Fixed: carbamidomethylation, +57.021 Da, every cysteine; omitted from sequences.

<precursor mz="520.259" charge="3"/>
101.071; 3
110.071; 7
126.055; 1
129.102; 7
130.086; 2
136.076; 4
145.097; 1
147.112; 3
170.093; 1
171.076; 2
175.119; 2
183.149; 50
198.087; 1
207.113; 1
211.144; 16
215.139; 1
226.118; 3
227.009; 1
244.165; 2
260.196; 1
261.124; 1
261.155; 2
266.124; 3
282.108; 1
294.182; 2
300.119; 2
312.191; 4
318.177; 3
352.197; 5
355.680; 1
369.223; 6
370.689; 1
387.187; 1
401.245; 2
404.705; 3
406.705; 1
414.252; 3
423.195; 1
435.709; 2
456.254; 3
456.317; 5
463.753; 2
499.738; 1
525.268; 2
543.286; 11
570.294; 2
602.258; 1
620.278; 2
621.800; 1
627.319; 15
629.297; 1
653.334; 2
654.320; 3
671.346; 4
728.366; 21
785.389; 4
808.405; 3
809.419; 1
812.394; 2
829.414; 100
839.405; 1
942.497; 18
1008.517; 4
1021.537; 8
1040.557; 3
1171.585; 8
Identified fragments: y5 at 543.286; y10 at 1171.585; H immonium at 110.071; y1-H2O at 129.102; Y immonium at 136.076; y9 at 1008.517; y6 at 671.346; a1 at 101.071; y6-NH3 at 654.320; y7(2+) at 404.705; y7 at 808.405; y1 at 147.112; y3 at 318.177; y1-NH3 at 130.086; b3-NH3 at 300.119; y2 at 261.155; b8-H2O(2+) at 435.709; b9-H2O(2+) at 499.738; b2-H2O at 198.087
Peptide call: QSTAYSLHQPQGNK, probability 99%
Molecular formula: C66H103N21O23
Matched intensity: 19%
Order not shown by the fragments: Q1-A4, S6-L7, P10-Q11

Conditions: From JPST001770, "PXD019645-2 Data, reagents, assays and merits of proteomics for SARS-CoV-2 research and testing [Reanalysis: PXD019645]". Digestion of the proteins employed trypsin. Instrument for these spectra: Orbitrap Fusion Lumos.